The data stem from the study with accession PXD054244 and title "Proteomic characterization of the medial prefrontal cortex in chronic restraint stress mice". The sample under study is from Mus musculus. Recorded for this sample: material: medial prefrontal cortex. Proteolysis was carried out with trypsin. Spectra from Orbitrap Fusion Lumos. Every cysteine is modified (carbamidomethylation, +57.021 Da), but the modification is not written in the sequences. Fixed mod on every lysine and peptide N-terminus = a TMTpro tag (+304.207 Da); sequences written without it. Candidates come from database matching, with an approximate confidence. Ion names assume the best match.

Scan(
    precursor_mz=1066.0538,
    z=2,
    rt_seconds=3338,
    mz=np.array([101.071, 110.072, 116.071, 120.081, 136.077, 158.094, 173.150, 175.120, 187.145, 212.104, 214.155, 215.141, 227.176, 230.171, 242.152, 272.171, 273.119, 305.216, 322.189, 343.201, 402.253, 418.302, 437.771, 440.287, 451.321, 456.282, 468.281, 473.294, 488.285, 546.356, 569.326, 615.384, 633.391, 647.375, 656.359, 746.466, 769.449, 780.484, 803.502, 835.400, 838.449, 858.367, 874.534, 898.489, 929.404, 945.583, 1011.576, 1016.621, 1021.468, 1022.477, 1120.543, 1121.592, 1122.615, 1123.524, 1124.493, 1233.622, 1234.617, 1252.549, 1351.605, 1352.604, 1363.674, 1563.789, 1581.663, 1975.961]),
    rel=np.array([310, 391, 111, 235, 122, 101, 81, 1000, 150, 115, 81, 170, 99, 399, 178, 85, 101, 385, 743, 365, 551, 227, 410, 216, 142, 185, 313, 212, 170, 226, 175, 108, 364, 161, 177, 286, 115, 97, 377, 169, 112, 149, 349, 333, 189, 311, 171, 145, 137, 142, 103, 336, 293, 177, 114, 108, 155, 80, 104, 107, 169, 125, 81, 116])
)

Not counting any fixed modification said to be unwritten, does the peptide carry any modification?
No.

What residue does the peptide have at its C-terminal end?
The residue is arginine (R).

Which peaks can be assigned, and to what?
m/z 175.120: y1 +R
m/z 488.285: y4 +VVD
m/z 835.400: y7 +MSE
m/z 1021.468: y9 +GE
m/z 1120.543: y10 +V
m/z 1233.622: y11 +L
m/z 468.281: b1 +Y
m/z 569.326: b2 +T
m/z 656.359: b3 +S
m/z 769.449: b4 +I
m/z 898.489: b5 +E
m/z 1011.576: b6 +L
m/z 158.094: y1-NH3
m/z 273.119: y2-NH3
m/z 440.287: a1
m/z 136.077: Imm-Y
m/z 305.216: cleaved tag
m/z 1022.477: y9 13C
m/z 1234.617: y11 13C

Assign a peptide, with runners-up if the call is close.
YTSIELVGEMSEVVDR - 99%

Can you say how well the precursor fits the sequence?
theoretical_mz=1066.0492; error=+4.3 ppm.